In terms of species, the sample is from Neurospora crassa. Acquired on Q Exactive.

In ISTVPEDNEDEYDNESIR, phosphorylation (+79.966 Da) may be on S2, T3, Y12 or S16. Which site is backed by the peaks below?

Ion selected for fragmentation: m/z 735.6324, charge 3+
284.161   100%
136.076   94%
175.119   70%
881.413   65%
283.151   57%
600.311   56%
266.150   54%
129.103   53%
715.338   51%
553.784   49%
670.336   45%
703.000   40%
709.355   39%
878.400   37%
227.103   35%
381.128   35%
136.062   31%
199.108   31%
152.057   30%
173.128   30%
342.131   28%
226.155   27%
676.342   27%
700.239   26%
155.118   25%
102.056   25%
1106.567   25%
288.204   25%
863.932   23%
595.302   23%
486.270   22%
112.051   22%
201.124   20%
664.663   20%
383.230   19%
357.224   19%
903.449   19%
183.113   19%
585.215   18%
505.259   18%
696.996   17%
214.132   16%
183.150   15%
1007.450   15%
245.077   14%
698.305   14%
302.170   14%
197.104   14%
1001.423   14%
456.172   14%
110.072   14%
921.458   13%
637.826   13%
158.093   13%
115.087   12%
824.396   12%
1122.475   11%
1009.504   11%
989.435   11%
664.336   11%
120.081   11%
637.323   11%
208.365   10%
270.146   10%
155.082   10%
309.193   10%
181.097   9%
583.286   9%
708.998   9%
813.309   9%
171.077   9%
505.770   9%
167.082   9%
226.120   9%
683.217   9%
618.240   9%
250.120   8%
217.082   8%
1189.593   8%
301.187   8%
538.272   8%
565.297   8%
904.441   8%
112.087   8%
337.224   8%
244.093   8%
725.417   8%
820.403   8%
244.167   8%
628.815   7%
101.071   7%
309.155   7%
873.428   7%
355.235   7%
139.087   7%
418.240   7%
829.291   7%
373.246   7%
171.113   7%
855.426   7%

The modification sits at S16, so the peptide is ISTVPEDNEDEYDNES(ph)IR. Agreement with y5+ at 698.305 and y6+ at 813.309 is found for S16 but not for Y12. Compatible with b3+ at 302.170, y5+ at 698.305 and y6+ at 813.309: S16. Not compatible: T3. A modification at S16 accounts for b2+ at 201.124, b3+ at 302.170 and y5+ at 698.305, whereas one at S2 does not.

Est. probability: 99%
Annotation: immonium E 102.056 | immonium R-NH3 112.087 | immonium Y 136.076 | y1-NH3+ 158.093 | a2+ 173.128 | y1+ 175.119 | b2-H2O+ 183.113 | b2+ 201.124 | b3-H2O+ 284.161 | y2+ 288.204 | b3+ 302.170 | int(PED) 342.131 | y3-H3PO4+ 357.224 | b4-H2O+ 383.230 | int(PEDN) 456.172 | y4-H3PO4+ 486.270 | int(PEDNE) 585.215 | y5-H3PO4+ 600.311 | y5+ 698.305 | int(PEDNED) 700.239 | y6-H3PO4+ 715.338 | y6+ 813.309 | y7-H3PO4+ 878.400 | y8-H3PO4+ 1007.450 | y9-H3PO4+ 1122.475